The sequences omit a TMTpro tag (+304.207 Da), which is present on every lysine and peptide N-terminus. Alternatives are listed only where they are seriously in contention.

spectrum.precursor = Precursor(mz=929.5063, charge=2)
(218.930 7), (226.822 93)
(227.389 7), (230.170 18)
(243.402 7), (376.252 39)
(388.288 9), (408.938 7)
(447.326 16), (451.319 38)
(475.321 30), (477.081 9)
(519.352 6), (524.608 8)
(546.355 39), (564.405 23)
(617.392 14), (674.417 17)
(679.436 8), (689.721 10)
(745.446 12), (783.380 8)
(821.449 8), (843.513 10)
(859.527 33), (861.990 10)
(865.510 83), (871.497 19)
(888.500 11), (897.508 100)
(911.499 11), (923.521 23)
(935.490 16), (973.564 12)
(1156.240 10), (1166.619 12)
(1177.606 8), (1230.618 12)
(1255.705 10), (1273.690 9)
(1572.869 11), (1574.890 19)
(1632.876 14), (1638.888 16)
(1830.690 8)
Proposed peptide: AVAAGM(ox)NPM(ox)DLK
Estimated probability: 0.99
Mods: oxidation on M6 and oxidation on M9
Formula: C67[13C]14H138N16[15N]4O24S2
Calculated mass: 1856.9985 Da
Precursor error: -0.3 ppm
Intensity explained: 46%
Bonds covered: 10 of 11
Residues whose order the peaks leave open: P8-M9
Explained peaks:
(218.930 7) (?), (226.822 93) (?)
(227.389 7) (?), (230.170 18) (?)
(243.402 7) (?), (376.252 39) (b1)
(388.288 9) (?), (408.938 7) (?)
(447.326 16) (a2), (451.319 38) (y1)
(475.321 30) (b2), (477.081 9) (?)
(519.352 6) (?), (524.608 8) (?)
(546.355 39) (b3), (564.405 23) (y2)
(617.392 14) (b4), (674.417 17) (b5)
(679.436 8) (y3), (689.721 10) (?)
(745.446 12) (?), (783.380 8) (?)
(821.449 8) (b6), (843.513 10) (?)
(859.527 33) (?), (861.990 10) (?)
(865.510 83) (?), (871.497 19) (b7-64)
(888.500 11) (?), (897.508 100) (precursor-64^2)
(911.499 11) (?), (923.521 23) (y5)
(935.490 16) (b7), (973.564 12) (y6-64)
(1156.240 10) (?), (1166.619 12) (?)
(1177.606 8) (?), (1230.618 12) (b10-64)
(1255.705 10) (?), (1273.690 9) (?)
(1572.869 11) (?), (1574.890 19) (?)
(1632.876 14) (?), (1638.888 16) (?)
(1830.690 8) (?)

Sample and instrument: Protein digestion was performed with trypsin. Instrument: Orbitrap Fusion Lumos.